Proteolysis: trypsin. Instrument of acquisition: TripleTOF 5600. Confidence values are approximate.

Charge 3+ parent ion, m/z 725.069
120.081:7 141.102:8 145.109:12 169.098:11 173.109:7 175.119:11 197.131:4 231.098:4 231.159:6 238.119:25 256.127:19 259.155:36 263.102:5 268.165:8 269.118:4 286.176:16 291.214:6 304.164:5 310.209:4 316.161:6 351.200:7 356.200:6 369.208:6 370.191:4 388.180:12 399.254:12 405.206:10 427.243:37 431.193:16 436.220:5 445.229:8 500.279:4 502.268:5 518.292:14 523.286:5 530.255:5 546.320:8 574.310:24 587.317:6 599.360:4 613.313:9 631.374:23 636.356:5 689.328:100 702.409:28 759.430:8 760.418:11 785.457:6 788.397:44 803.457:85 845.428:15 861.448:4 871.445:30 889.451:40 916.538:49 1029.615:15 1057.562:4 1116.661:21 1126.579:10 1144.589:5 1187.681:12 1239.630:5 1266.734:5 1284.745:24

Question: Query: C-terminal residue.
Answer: The residue is arginine (R).

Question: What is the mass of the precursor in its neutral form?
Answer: It is 2172.185 Da, since (m/z − 1.00728) × 3 gives that value.

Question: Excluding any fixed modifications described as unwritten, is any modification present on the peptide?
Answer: Reportable modification: yes; an iTRAQ 4-plex tag on the N-terminus.

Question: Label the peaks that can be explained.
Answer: 120.081: immonium F, 141.102: PA-CO internal, 145.109: cleaved tag, 169.098: PA internal, 175.119: y1, 231.098: TE internal, 231.159: a1, 238.119: PAS-H2O internal, 256.127: PAS internal, 259.155: b1, 263.102: FD internal, 268.165: ITA-H2O internal, 286.176: ITA internal, 304.164: y2, 356.200: b2, 369.208: VTPA internal, 388.180: y3-NH3, 399.254: a3, 405.206: y3, 427.243: b3, 431.193: PAFD internal, 500.279: y4-H2O, 518.292: y4, 530.255: PAFDV internal, 574.310: b4, 631.374: y5, 689.328: b5, 702.409: y6, 785.457: y7-H2O, 788.397: b6, 803.457: y7, 871.445: b7-H2O, 889.451: b7, 916.538: y8, 1029.615: y9, 1057.562: b9, 1116.661: y10, 1126.579: b10-H2O, 1144.589: b10, 1187.681: y11, 1239.630: b11-H2O, 1266.734: y12-H2O, 1284.745: y12

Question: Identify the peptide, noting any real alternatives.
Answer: {"[iTRAQ4plex]-NPAFDVTPASLITAIITER": "99%"}

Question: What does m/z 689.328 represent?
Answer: Peak at m/z 689.328, assigned b5: the first 5 residues (NPAFD), charge 1+.

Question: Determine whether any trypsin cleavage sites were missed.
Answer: Zero missed sites.

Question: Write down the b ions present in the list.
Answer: b1, b2, b3, b4, b5, b6, b7, b9 and b10.